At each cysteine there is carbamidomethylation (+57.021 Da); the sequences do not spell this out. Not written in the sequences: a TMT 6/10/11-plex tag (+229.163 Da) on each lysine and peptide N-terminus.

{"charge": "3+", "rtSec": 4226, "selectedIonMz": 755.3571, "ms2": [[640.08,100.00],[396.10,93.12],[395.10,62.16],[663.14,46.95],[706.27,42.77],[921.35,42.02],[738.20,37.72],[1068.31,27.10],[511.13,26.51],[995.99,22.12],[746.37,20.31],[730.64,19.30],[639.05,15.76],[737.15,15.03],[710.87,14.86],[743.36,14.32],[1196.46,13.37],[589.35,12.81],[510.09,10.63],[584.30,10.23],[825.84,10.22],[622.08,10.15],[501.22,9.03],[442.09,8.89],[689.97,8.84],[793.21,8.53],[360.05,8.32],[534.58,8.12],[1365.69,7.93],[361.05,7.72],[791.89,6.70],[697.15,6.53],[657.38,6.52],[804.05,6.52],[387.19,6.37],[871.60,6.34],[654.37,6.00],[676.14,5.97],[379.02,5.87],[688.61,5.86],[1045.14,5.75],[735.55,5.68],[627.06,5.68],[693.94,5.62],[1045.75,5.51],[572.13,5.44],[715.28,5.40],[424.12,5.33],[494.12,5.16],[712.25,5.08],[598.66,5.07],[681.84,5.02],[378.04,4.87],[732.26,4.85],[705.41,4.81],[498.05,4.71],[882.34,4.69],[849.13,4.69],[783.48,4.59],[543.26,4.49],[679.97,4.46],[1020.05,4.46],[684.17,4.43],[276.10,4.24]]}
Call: AEAT[Phospho]PPNDCQQELNLVR (confidence 90%)
Mods: phosphorylation on T4; Calculated mass: 2263.0507 Da; Error: -0.5 ppm; Intensity explained: 11%; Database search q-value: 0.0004; Protein match: AP-4 complex accessory subunit Tepsin (Tepsin, Q3U3N6); Location: 302-318; Protein's organism: Mus musculus; Observed mass: 2263.049 Da
Interpreted peaks:
m/z 387.19: y3
m/z 871.60: y7
m/z 791.89: y13++
m/z 697.15: b10++
m/z 825.84: b12++
m/z 995.99: b15++
m/z 712.25: b11-H3PO4++
m/z 501.22: y4 or b3
m/z 584.30: b4-H3PO4 or b9-H3PO4++
m/z 743.36: y6 or y12++

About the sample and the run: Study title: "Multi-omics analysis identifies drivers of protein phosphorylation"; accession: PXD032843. Source organism: Mus musculus. Conditions of this sample: strain: Collaborative Cross strains (mixed in multiplex); material: liver; treatment: fasted 6 hours; extract: Fe-NTA phosphopeptide enrichment; multiplexed samples: male and female mice of 58 Collaborative Cross strains plus pooled reference. The peptides come from proteins digested with trypsin. The spectra were recorded with CID fragmentation. Fragment m/z values are accurate only to about 0.5.